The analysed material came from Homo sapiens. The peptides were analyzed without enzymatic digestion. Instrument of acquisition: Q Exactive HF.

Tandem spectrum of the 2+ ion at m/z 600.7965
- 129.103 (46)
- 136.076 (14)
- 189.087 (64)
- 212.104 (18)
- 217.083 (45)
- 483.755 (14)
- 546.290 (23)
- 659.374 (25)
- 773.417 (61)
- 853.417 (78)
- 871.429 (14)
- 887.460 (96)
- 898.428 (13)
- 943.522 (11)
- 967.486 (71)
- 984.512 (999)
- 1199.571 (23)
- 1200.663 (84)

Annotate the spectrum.
546.290: y4, 659.374: y5 +L, 773.417: y6 +N, 887.460: y7 +N, 984.512: y8 +P, 217.083: b2 +SE, 967.486: y8-NH3, 483.755: y8-H2O++, 189.087: a2, 212.104: int PN

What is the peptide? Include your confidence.
  SEPNNLREEL (99%)

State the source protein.
Band 4.1-like protein 5 (EPB41L5, Q9HCM4), residues 125 to 134.

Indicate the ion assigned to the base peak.
You are looking at y8 at m/z 984.512, which corresponds to the last 8 residues (PNNLREEL), charge 1+.

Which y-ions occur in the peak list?
y4, y5, y6, y7 and y8.